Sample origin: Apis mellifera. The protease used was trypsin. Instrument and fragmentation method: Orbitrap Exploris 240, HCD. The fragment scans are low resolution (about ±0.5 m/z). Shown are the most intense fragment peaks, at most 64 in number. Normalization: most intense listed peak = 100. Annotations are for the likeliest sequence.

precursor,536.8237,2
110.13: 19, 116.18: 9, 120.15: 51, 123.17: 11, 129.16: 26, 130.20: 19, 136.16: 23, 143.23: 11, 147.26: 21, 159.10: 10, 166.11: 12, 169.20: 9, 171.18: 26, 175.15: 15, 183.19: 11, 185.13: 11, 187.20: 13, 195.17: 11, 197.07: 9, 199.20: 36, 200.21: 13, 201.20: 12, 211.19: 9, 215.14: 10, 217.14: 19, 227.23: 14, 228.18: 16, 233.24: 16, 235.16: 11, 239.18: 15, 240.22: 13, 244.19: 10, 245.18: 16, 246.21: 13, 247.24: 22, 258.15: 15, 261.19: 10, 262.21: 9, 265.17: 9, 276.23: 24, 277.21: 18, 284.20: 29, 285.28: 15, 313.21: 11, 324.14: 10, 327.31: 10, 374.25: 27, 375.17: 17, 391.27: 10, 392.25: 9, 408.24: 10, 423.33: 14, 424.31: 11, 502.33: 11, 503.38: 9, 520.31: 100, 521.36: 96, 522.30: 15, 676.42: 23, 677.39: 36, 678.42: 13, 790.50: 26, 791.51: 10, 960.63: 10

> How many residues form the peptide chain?
The peptide is 10 residues long.

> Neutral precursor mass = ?
A neutral mass of 1071.633 Da follows from (m/z − 1.00728) × 2.

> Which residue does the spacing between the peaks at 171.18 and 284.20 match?
Gap: 113.02 | Match: leucine or isoleucine (L/I) | Residue mass: 113.08

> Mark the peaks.
147.26: y1+
276.23: y2+
423.33: y3+
520.31: y4+
676.42: y6+
171.18: b2+
284.20: b3+
129.16: y1-H2O+
258.15: y2-H2O+
502.33: y4-H2O+
143.23: a2+
120.15: imm. F

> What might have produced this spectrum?
LGIIGVPFEK - 99%

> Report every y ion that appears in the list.
y1, y2, y3, y4 and y6.

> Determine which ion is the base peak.
m/z 520.31 represents y4+, namely the last 4 residues (PFEK), charge 1+.

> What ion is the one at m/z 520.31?
The signal at m/z 520.31 corresponds to y4+, namely the last 4 residues (PFEK), charge 1+.